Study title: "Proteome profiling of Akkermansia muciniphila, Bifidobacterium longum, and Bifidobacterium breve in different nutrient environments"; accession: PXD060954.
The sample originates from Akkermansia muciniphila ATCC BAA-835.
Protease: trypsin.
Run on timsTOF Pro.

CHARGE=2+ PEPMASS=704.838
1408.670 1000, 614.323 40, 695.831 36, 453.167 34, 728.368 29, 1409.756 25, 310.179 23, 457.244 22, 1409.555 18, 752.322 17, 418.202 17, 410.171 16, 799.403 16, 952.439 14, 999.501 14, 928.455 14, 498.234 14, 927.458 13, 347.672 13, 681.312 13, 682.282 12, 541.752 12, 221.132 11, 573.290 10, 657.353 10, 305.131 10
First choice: DFFAQANPVDQR with an M+1 precursor
Estimated confidence: 90%
Modified residues: none
Share of listed intensity explained: 13%
Neutral mass: 1407.661 Da (M+1 peak)
Order taken from the database: D1-F2, P8-V9, D10-R12
Assigned peaks:
410.171  b3
418.202  y3
573.290  y10++
614.323  y5
695.831  prec-NH3++
728.368  y6
799.403  y7
927.458  y8
928.455  y8 M+1